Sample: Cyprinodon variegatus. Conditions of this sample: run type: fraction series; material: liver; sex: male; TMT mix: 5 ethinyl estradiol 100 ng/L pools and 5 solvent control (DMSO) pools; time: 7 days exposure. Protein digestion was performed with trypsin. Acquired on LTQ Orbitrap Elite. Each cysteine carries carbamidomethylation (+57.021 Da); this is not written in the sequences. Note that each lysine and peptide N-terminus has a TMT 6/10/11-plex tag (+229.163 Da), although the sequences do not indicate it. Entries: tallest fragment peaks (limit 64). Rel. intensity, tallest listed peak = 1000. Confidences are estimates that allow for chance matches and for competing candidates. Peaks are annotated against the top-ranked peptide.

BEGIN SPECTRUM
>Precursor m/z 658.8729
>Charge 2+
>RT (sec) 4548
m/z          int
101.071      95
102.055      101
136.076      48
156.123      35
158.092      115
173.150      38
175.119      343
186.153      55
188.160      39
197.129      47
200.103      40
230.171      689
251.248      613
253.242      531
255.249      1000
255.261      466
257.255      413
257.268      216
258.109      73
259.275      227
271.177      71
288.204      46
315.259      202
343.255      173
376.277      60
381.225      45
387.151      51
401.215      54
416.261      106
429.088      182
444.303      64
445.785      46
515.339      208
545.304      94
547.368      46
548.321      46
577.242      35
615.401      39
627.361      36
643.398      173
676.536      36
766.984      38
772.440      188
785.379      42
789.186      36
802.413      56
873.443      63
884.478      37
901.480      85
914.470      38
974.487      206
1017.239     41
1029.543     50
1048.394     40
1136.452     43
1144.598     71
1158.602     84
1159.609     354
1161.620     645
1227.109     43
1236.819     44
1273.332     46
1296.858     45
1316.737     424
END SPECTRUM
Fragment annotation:
  175.12 y1+
  288.20 y2+
  416.26 y3+
  545.30 y4+
  802.41 y6+
  873.44 y7+
  974.49 y8+
  343.26 b1+
  444.30 b2+
  515.34 b3+
  643.40 b4+
  772.44 b5+
  901.48 b6+
  1029.54 b7+
  158.09 y1-NH3+
  271.18 y2-NH3+
  785.38 y6-NH3+
  315.26 a1+
  615.40 a4+
  1316.74 parent+
  387.15 internal QEE
  101.07 Imm-Q
  102.06 Imm-E
  230.17 whole tag
Leading candidate: LTAQEEQIR (confidence 99%)
PTMs: only the fixed ones
Chemical formula: C53[13C]4H98N15[15N]O19
Calculated mass: 1315.7299 Da
Mass error: +1.0 ppm
Share of listed intensity explained: 38%
Bonds covered: 8 of 8
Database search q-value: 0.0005
From protein: threonine--tRNA ligase (A0A3Q2DYR6)
Position in protein: 9-17
Organism: Cyprinodon variegatus
Precursor neutral mass: 1315.731 Da
Residues whose order the peaks leave open: none